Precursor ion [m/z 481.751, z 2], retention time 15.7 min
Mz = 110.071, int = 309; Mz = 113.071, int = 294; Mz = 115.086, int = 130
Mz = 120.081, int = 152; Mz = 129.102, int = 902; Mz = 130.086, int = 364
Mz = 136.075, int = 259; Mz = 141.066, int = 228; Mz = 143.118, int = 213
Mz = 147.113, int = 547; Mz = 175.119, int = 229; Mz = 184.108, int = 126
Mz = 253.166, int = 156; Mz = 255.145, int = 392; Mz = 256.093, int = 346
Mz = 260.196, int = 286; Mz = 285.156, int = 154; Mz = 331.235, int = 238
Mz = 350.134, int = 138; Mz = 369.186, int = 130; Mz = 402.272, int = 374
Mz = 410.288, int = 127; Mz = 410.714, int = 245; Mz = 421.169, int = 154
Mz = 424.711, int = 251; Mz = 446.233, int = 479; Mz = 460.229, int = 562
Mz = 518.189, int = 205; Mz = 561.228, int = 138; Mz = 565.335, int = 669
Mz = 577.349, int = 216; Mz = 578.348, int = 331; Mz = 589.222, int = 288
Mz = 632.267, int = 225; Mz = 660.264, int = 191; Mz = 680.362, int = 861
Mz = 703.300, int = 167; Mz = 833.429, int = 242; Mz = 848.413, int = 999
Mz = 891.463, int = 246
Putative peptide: AM[Oxidation]GIADQLK
Reliability: 0.90
Modified residues: oxidation on M2; Intensity explained: 28%; Cleavages seen: 4 of 8; Source protein: Signal recognition particle-docking protein FtsY (Amuc_0425, B2UNF1); Protein positions: 37-45; Species: Akkermansia muciniphila; Measured neutral mass: 961.487 Da; Residues the ladder does not order: M2-A5, D6-Q7
Labelled peaks: y1-H2O+ 129.102 | y1-NH3+ 130.086 | y1+ 147.113 | y2+ 260.196 | y8++ 446.233 | b5+ 460.229 | b7+ 703.300 | y8+ 891.463

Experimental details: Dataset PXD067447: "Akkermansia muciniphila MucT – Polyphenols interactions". The sample comes from Akkermansia muciniphila ATCC BAA-835. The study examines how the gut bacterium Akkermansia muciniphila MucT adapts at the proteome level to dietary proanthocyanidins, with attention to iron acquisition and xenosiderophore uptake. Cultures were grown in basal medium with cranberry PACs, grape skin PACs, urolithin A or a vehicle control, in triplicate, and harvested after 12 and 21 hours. Sample details: strain: MucT (ATCC BAA-835); material: cells; medium: basal medium; treatment: vehicle control; time: 12 h. Digestion: trypsin. Fragmentation was carried out by HCD, with Orbitrap Exploris 480 as the instrument.